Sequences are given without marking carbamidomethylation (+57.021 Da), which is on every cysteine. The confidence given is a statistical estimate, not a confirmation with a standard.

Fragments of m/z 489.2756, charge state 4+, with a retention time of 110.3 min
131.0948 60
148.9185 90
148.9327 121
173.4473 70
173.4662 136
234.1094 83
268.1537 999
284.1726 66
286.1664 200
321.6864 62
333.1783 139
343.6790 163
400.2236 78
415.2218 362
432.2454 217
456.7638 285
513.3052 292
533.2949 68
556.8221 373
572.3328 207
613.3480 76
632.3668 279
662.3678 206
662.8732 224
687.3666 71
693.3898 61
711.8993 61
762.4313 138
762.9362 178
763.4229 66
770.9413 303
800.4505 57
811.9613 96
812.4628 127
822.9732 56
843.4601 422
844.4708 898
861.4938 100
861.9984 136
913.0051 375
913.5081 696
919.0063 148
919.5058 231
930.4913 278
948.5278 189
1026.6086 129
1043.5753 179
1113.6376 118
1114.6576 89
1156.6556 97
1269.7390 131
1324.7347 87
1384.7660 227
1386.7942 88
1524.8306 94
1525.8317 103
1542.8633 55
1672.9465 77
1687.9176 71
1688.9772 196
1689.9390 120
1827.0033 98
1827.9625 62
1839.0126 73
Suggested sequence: TDVVTVNPSIIIDRFHK (99%)
Share of listed intensity explained: 81%; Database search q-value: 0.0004; Species: Mus musculus; Precursor neutral mass: 1953.073 Da; Stretches of unproven order: N7-P8
What each peak is:
  268.15 z2
  844.47 c15^2+
  913.51 c16^2+ isotope
  843.46 c8
  913.01 c16^2+
  556.82 z9^2+
  415.22 z3
  770.94 c14^2+
  513.31 z8^2+
  456.76 z7^2+
  632.37 c6
  930.49 c9
  919.51 z16^2+ isotope
  1384.77 c13
  662.87 z11^2+ isotope
  432.25 c4
  572.33 z4+H
  662.37 z11^2+
  286.17 z4^2+
  1043.58 c10
  762.94 z13^2+ isotope
  343.68 z5^2+
  919.01 z16^2+
  333.18 c3
  762.43 z13^2+
  862.00 z15^2+ isotope
  1269.74 c12
  1026.61 z8+H
  812.46 z14^2+ isotope
  1113.64 z9+H
  861.49 z15^2+
  1156.66 c11
  811.96 z14^2+
  1324.73 z11+H
  234.11 c2
  400.22 z6^2+
  533.29 c5
  284.17 y2
  711.90 z12^2+
  131.09 z1

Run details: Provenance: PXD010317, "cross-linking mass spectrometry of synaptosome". Species sampled: Mus musculus. Synaptosomes/microsomes isolated by sucrose-gradient centrifugation, cross-linked with 1 mM DSSO, reduced, alkylated, Lys-C/trypsin digested, SCX fractionated; C18 reversed-phase LC on Orbitrap with CID-MS2-MS3-ETD-MS2 acquisition. The sample: run type: fraction series; strain: C57BL/6; material: cerebellum; extract: synaptosome fraction; treatment: DSSO cross-linking; fraction: SCX fraction 17. Protein cleavage by trypsin. Mass spectrometer LTQ Orbitrap Elite, fragmentation ETD.